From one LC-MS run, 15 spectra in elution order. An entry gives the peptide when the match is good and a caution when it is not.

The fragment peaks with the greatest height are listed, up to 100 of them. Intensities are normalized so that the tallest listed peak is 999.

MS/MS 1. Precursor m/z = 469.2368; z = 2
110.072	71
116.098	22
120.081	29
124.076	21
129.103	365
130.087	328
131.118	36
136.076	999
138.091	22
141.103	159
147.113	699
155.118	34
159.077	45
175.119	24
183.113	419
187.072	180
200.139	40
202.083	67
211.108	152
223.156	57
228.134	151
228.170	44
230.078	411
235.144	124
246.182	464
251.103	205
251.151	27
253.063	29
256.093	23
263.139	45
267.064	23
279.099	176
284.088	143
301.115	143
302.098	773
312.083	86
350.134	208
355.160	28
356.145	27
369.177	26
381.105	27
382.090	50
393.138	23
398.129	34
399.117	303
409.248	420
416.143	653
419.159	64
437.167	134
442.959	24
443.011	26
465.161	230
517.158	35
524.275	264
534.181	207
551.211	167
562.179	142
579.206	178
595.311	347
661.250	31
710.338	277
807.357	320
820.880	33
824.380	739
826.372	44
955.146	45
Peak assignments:
147.113  y1 +K
246.182  y2 +V
409.248  y3 +Y
524.275  y4 +D
595.311  y5 +A
710.338  y6 +D
824.380  y7 +N
228.134  b2 +IN
129.103  y1-H2O
130.087  y1-NH3
228.170  y2-H2O
807.357  y7-NH3
211.108  b2-NH3
200.139  a2
159.077  int(DA-CO)
187.072  int(DA)
202.083  int(ND-CO)
230.078  int(ND)
235.144  int(YV-CO)
251.103  int(DY-CO)
263.139  int(YV)
279.099  int(DY)
301.115  int(NDA)
302.098  int(DAD)
350.134  int(ADY)
416.143  int(NDAD)
465.161  int(DADY)
136.076  Y immonium
Assignment: INDADYVK
Confidence: 0.99
PTMs: none | Precursor error: +4.0 ppm | Precursor neutral mass: 936.459 Da

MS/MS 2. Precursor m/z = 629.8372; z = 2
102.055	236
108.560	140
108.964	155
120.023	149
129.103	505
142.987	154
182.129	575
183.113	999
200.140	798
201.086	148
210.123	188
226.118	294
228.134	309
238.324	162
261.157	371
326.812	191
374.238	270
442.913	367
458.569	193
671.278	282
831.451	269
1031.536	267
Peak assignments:
261.157  y2 +NK
374.238  y3 +L
831.451  y8
1031.536  y10 +AE
228.134  b2 +QV
129.103  y1-H2O
210.123  b2-H2O
200.140  a2
102.055  E immonium
Assignment: QVAESEGAILNK
Confidence: 0.90
PTMs: none | Precursor error: +2.7 ppm | Precursor neutral mass: 1257.660 Da

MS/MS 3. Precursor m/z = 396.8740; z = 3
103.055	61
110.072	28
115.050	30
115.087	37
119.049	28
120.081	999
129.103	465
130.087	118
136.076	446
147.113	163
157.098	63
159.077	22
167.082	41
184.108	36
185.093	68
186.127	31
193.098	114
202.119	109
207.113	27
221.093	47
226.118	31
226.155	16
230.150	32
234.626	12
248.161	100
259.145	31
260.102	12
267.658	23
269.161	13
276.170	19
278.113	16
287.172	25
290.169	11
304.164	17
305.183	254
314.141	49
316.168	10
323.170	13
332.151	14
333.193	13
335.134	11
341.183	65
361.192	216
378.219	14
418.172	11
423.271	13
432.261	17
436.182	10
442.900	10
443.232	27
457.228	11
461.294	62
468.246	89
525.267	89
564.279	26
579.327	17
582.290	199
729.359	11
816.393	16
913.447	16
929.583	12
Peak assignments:
147.113  y1 +K
248.161  y2 +T
305.183  y3 +G
468.246  y4 +Y
234.626  y4 2+
525.267  y5 +G
582.290  y6 +G
729.359  y7 +F
816.393  y8 +S
913.447  y9 +P
457.228  y9 2+
276.170  b2 +FK
304.164  b5 2+ +PSF
361.192  b7 2+ +GG
129.103  y1-H2O
130.087  y1-NH3
230.150  y2-H2O
287.172  y3-H2O
564.279  y6-H2O
259.145  b2-NH3
443.232  b4-NH3
115.050  int(GG)
157.098  int(PS-CO)
159.077  int(GT)
167.082  int(PS-H2O)
185.093  int(PS)
193.098  int(GY-CO)
221.093  int(GY)
226.155  int(KP)
278.113  int(GGY)
335.134  int(GGYG)
120.081  F immonium
136.076  Y immonium
Assignment: FKPSFGGYGTK
Confidence: 0.99
PTMs: none | Precursor error: +2.2 ppm | Precursor neutral mass: 1187.600 Da

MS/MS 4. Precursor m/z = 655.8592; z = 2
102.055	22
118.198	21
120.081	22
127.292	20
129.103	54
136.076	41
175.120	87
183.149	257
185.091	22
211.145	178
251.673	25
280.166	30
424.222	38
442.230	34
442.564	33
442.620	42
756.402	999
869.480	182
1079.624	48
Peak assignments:
175.120  y1 +R
756.402  y6
869.480  y7 +I
1079.624  y9 +PI
442.230  b5
424.222  b5-H2O
183.149  int(PI-CO)
185.091  int(SP)
211.145  int(PI)
102.055  E immonium
Assignment: GSSPIIPLNQER
Confidence: 0.90
PTMs: none | Precursor error: +3.7 ppm | Precursor neutral mass: 1309.704 Da

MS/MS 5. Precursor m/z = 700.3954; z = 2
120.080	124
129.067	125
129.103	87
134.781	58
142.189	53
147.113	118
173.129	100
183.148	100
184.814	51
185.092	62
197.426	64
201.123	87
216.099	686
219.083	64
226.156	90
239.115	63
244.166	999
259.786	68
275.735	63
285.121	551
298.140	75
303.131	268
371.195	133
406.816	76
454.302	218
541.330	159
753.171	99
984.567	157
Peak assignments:
147.113  y1 +K
244.166  y2 +P
454.302  y4 +PI
541.330  y5 +S
984.567  y10
216.099  b2 +TN
303.131  b3 +S
129.103  y1-H2O
226.156  y2-H2O
285.121  b3-H2O
173.129  int(SL-CO)
185.092  int(SP)
201.123  int(SL)
Assignment: TNSLAATSISPIPK
Confidence: 0.99
PTMs: none | Precursor error: +3.1 ppm | Precursor neutral mass: 1398.776 Da

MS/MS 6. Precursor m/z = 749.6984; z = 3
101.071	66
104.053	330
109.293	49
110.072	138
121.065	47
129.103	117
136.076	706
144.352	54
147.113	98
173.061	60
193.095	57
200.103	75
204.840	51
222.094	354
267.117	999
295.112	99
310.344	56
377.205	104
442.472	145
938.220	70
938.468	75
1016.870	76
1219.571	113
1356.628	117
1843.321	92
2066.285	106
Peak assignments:
147.113  y1 +K
377.205  y3 +TE
1219.571  y11
1356.628  y12 +H
295.112  b2 +MY
129.103  y1-H2O
267.117  a2
200.103  int(AQ)
101.071  Q immonium
104.053  M immonium
110.072  H immonium
136.076  Y immonium
Assignment: MYAQGQLVHYTYSGSALTEK
Confidence: 0.90
PTMs: none | Precursor error: +2.5 ppm | Precursor neutral mass: 2246.073 Da

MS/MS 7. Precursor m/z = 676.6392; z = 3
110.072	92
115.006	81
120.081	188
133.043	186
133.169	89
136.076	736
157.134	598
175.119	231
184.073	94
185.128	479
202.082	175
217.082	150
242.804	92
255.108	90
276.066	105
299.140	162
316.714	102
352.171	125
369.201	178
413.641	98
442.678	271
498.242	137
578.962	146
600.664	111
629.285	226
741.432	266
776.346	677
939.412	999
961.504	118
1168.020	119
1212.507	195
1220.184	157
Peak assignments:
175.119  y1 +R
369.201  y3 +HG
498.242  y4 +E
629.285  y5 +M
776.346  y6 +F
939.412  y7 +Y
1212.507  y9 +C(+57.02)I
185.128  b2 +LA
352.171  y3-NH3
157.134  a2
184.073  int(NS-H2O)
202.082  int(NS)
217.082  int(DT)
276.066  int(DC(+57.02))
110.072  H immonium
120.081  F immonium
133.043  C(cam) immonium
136.076  Y immonium
Assignment: LANSVDTDC(+57.02)IYFMEHGR
Confidence: 0.99
PTMs: carbamidomethylation on C9 | Precursor error: +4.0 ppm | Precursor neutral mass: 2026.896 Da

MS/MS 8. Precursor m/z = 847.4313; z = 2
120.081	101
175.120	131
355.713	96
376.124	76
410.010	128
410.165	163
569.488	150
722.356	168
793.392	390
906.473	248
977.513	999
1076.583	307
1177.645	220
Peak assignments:
175.120  y1 +R
722.356  y6
793.392  y7 +A
906.473  y8 +L
977.513  y9 +A
1076.583  y10 +V
120.081  F immonium
Assignment: GTTADATVALANFNTAR
Confidence: 0.90
PTMs: none | Precursor error: +2.9 ppm | Precursor neutral mass: 1692.848 Da

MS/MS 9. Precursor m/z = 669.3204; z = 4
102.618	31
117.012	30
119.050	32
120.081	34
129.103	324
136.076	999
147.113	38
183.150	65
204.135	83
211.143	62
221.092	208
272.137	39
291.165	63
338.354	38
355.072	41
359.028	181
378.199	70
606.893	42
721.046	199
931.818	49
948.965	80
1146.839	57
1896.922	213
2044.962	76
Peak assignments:
147.113  y1 +K
204.135  y2 +G
291.165  y3 +S
378.199  y4 +S
1896.922  y17
948.965  y17 2+
221.092  b2 +YG
129.103  y1-H2O
183.150  int(PI-CO)
211.143  int(PI)
272.137  int(DR)
120.081  F immonium
136.076  Y immonium
Assignment: YGANDEKPIYVGDRDWFQAASSGK
Confidence: 0.90
PTMs: none | Precursor error: +2.4 ppm | Precursor neutral mass: 2673.252 Da

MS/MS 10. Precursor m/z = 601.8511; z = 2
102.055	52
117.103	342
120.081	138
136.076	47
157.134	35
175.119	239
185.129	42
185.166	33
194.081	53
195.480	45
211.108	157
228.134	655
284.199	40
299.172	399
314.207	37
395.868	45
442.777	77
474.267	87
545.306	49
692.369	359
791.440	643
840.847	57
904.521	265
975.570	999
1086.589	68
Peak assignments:
175.119  y1 +R
474.267  y4 +GLE
545.306  y5 +A
692.369  y6 +F
791.440  y7 +V
904.521  y8 +I
975.570  y9 +A
228.134  b2 +VQ
299.172  b3 +A
1086.589  y10-NH3
211.108  b2-NH3
157.134  int(AI-CO)
185.129  int(AI)
284.199  int(AIV)
102.055  E immonium
120.081  F immonium
Assignment: VQAIVFAGLER
Confidence: 0.99
PTMs: none | Precursor error: +4.8 ppm | Precursor neutral mass: 1201.688 Da

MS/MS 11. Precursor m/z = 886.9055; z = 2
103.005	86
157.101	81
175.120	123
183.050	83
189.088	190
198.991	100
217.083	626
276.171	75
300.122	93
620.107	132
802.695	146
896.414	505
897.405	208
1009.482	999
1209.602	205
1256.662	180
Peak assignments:
175.120  y1 +R
276.171  y2 +T
896.414  y8
1009.482  y9 +L
1209.602  y11 +TV
217.083  b2 +SE
189.088  a2
Assignment: SEMSETVLSGEEAFTR
Confidence: 0.90
PTMs: none | Precursor error: +1.7 ppm | Precursor neutral mass: 1771.796 Da

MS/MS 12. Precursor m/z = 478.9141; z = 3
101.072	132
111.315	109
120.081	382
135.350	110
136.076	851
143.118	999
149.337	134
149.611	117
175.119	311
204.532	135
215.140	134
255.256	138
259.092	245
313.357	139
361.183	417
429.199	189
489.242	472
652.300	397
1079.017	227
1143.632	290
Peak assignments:
175.119  y1 +R
361.183  y3 +GE
489.242  y5 +GA
652.300  y6 +Y
429.199  b4
143.118  a2
259.092  int(EE)
101.072  Q immonium
136.076  Y immonium
Assignment: GLEEIIQYGAGER
Confidence: 0.90
PTMs: none | Precursor error: +3.8 ppm | Precursor neutral mass: 1433.720 Da

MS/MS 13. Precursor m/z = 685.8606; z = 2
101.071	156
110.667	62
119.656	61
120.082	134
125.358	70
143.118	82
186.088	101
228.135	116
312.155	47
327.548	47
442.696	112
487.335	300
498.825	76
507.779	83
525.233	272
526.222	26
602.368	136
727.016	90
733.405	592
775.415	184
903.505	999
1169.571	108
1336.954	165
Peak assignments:
487.335  y4
602.368  y5 +D
733.405  y6 +M
903.505  y8 +GI
525.233  b5
507.779  y9-NH3 2+
312.155  a3
186.088  int(QG)
228.135  int(VQ)
101.071  Q immonium
Assignment: (-17.03)-QEVQGIMDALRK
Confidence: 0.90
PTMs: cyclisation to pyroglutamate on the N-terminus | Precursor error: +3.1 ppm | Precursor neutral mass: 1369.707 Da

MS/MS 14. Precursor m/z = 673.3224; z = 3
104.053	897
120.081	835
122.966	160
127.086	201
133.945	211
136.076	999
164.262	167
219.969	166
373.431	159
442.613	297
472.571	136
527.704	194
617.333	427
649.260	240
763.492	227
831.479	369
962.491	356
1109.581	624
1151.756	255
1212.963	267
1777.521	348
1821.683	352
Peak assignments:
617.333  y5
831.479  y7 +TI
962.491  y8 +M
1109.581  y9 +F
104.053  M immonium
120.081  F immonium
Assignment: TGMGFDNSVFMTIENAKR
Confidence: 0.60
Precursor neutral mass: 2016.945 Da

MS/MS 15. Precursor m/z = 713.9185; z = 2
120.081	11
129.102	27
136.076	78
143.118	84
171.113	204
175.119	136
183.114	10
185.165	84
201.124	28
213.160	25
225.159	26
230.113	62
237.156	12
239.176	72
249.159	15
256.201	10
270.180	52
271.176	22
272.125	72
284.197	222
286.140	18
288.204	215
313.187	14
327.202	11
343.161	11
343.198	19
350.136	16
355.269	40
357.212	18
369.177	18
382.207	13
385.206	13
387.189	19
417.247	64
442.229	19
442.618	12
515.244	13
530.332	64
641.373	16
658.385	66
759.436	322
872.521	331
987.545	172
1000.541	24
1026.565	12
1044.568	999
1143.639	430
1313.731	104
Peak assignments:
175.119  y1 +R
288.204  y2 +I
417.247  y3 +E
530.332  y4 +I
658.385  y5 +Q
759.436  y6 +T
872.521  y7 +I
987.545  y8 +D
1044.568  y9 +G
1143.639  y10 +V
171.113  b2 +IG
284.197  b3 +I
271.176  y2-NH3
1026.565  y9-H2O
143.118  a2
256.201  a3
185.165  int(IV-CO)
213.160  int(IV)
230.113  int(TQ)
270.180  int(GIV)
272.125  int(VGD)
286.140  int(GDI)
327.202  int(GIVG)
343.198  int(ITQ)
385.206  int(IVGD)
387.189  int(GDIT)
Assignment: IGIVGDITQIEIR
Confidence: 0.99
PTMs: none | Precursor error: +2.3 ppm | Precursor neutral mass: 1425.822 Da

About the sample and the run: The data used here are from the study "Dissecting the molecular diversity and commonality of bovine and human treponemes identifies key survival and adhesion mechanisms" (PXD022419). Conditions of this sample: material: cell pellet. Protein digestion was performed with trypsin. Spectrometer: Q Exactive.